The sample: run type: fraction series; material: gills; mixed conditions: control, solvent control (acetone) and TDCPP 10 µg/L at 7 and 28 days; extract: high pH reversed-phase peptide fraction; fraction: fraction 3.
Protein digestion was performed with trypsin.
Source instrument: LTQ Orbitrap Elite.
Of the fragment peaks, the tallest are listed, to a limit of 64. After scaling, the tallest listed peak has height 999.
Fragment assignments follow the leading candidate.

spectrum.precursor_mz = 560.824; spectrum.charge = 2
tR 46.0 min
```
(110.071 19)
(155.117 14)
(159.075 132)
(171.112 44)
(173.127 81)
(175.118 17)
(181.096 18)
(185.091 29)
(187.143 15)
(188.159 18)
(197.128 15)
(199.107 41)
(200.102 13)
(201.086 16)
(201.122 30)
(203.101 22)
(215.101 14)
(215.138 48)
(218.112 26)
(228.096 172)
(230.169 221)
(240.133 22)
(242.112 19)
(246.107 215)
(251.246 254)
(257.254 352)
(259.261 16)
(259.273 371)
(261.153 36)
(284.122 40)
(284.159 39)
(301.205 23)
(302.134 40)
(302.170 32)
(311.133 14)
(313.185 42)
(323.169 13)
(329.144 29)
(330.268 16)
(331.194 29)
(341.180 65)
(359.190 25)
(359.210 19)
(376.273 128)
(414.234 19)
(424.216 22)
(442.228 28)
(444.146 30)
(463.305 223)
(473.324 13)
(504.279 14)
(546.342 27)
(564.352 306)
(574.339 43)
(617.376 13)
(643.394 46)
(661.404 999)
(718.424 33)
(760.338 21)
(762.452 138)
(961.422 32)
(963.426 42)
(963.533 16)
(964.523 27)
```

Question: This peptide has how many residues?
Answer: Residues: 9.

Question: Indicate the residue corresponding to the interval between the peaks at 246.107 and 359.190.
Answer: Subtraction gives 113.083, which matches the residue mass of leucine or isoleucine (L/I) (113.084).

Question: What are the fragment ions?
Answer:
y(1) +K(+229.16): 376.273
y(2) +S: 463.305
y(3) +T: 564.352
y(4) +P: 661.404
y(5) +T: 762.452
b(2) +TG: 159.075
b(3) +S: 246.107
b(4) +L: 359.190
y(3)-18: 546.342
y(4)-18: 643.394
b(3)-18: 228.096
b(4)-18: 341.180
b(5)-18: 442.228
a(3): 218.112
a(4): 331.194
int(TP-28): 171.112
int(SL-28): 173.127
int(TP-18): 181.096
int(LT-28): 187.143
int(LT-18): 197.128
int(TP): 199.107
int(SL): 201.122
int(LT): 215.138
int(SLT-18): 284.159
int(SLT): 302.170
whole tag: 230.169

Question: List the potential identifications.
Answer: TGSLTPTSK(+229.16)
Match probability: 0.99
Other contenders: none close